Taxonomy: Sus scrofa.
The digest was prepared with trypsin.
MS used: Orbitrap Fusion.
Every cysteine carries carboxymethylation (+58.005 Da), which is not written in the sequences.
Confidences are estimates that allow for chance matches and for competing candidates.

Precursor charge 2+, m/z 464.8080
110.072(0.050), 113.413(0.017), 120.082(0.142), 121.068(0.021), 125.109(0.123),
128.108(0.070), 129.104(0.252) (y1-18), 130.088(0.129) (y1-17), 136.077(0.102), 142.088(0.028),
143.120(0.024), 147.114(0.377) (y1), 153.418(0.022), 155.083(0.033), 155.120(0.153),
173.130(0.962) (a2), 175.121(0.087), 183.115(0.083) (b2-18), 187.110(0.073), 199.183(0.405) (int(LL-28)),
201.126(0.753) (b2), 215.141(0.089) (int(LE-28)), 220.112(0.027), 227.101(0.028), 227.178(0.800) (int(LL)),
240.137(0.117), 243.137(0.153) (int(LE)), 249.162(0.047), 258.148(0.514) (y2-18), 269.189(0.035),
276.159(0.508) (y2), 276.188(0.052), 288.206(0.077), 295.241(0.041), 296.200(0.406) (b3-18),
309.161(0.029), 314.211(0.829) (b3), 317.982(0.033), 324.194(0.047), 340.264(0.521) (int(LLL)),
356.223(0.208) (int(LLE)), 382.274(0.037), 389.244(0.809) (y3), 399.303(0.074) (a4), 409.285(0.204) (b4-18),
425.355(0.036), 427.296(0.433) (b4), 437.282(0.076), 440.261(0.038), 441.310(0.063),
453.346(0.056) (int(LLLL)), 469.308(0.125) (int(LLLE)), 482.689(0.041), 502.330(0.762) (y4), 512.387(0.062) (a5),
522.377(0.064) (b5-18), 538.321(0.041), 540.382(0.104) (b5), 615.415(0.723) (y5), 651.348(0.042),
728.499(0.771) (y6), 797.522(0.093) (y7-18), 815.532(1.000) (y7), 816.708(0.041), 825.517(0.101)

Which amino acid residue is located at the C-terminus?
It is lysine (K).

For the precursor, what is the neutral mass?
The calculation (m/z − 1.00728) × 2 returns 927.601 Da.

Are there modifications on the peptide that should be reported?
None.

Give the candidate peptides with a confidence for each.
LSLLLLEK
Probability: 99%